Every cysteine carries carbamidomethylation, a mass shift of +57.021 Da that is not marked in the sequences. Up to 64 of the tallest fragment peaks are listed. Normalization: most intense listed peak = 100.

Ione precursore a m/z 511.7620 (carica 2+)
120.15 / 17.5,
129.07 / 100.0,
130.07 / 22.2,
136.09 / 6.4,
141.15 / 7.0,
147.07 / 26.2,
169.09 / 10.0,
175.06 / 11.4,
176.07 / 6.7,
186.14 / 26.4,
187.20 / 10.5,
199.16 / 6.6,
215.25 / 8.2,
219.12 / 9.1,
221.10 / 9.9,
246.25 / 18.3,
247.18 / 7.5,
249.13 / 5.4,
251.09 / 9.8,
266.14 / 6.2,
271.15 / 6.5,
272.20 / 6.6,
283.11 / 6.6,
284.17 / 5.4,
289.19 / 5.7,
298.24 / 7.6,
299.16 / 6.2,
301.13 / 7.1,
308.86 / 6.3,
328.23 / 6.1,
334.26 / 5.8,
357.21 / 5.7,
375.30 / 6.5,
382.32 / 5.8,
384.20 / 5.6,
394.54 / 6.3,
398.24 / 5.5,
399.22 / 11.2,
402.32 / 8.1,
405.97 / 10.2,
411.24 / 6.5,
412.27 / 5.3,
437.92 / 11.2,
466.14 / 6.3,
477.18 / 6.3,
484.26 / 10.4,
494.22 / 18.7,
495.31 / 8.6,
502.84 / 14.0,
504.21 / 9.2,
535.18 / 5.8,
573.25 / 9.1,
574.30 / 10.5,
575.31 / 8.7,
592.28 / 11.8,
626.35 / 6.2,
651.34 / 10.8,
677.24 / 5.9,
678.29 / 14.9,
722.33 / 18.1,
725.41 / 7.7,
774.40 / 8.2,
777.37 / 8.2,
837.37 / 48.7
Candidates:
- GKDAFEEVK, probability 0.99
Monoisotopic mass: 1021.5080 Da | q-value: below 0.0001 | Order taken from the database: G1-K2
Fragment ions:
* 120.15 = immonium F
* 129.07 = y1-H2O
* 147.07 = y1
* 169.09 = b2-NH3
* 186.14 = b2
* 246.25 = y2
* 283.11 = b3-H2O
* 301.13 = b3
* 357.21 = y3-H2O
* 375.30 = y3
* 502.84 = parent-H2O++
* 504.21 = y4
* 651.34 = y5
* 722.33 = y6
* 777.37 = b7
* 837.37 = y7

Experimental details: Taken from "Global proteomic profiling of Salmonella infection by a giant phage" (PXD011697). Sample from Salmonella phage SPN3US. The sample: material: cells; medium: M9CA medium with glucose. The proteins underwent trypsin digestion. The experiment used Orbitrap Fusion Lumos as its mass spectrometer. Fragment masses are of low resolution, good to about 0.5 m/z.